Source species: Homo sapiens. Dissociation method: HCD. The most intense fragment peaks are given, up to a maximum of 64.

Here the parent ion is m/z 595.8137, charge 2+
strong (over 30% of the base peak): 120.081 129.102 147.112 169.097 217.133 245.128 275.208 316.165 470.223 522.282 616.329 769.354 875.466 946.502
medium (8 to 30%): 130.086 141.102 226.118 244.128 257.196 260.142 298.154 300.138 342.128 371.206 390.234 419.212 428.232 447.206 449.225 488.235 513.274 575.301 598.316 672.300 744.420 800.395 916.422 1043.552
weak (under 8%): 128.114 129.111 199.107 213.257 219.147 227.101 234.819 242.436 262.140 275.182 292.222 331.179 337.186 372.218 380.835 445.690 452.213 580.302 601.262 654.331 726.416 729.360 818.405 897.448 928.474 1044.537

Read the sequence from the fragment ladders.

The precursor ion (m/z 595.8137, charge 2+) has a neutral mass of 1189.613 Da.

From a start of water plus a proton (19.018), the y ions read from the C-terminal end:
y1 147.112: +128.094 = K
y2 275.208: +128.096 = K
y3 390.234: +115.026 = D
y5 616.329: +226.095 = possibly E + P (order not shown)
y6 744.420: +128.091 = K
y7 875.466: +131.046 = M
y8 946.502: +71.036 = A
y9 1043.552: +97.050 = P
Step from the last y ion to MH+: 147.07 = F

The b ladder begins at 1.007 (a proton) and is read from the N-terminus:
b2 245.128: +244.121 = possibly F + P, or L/I + M (order not shown)
b3 316.165: +71.037 = A
b4 447.206: +131.041 = M
b5 575.301: +128.095 = K
b? 916.422: +341.121 = an unassigned stretch
Whole peptide (MH+, less water) minus the last b ion: 256.19 = tentatively K + K

These steps get as far as FPAMK[gap 226.095]DKK, leaving the gaps open.

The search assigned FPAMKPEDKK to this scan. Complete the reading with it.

226.095: PE, 226.095 by calculation
Its calculated mass is 1189.617 Da, and the precursor gives 1189.613.

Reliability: very strong, 99%
Annotation: 120.081 (imm. F), 129.102 (y1-H2O), 130.086 (y1-NH3), 141.102 (int PA-CO), 147.112 (y1), 169.097 (int PA), 199.107 (int PE-CO), 217.133 (a2), 227.101 (int PE), 244.128 (int DK), 245.128 (b2), 257.196 (y2-H2O), 260.142 (int MK), 275.208 (y2), 298.154 (b3-H2O), 300.138 (int PAM), 316.165 (b3), 331.179 (int AMK), 342.128 (int PED), 390.234 (y3), 419.212 (a4), 428.232 (int PAMK), 447.206 (b4), 470.223 (int KPED), 513.274 (y9-H2O++), 522.282 (y9++), 575.301 (b5), 598.316 (y5-H2O), 616.329 (y5), 654.331 (int PAMKPE), 726.416 (y6-H2O), 744.420 (y6), 875.466 (y7), 916.422 (b8), 946.502 (y8), 1043.552 (y9)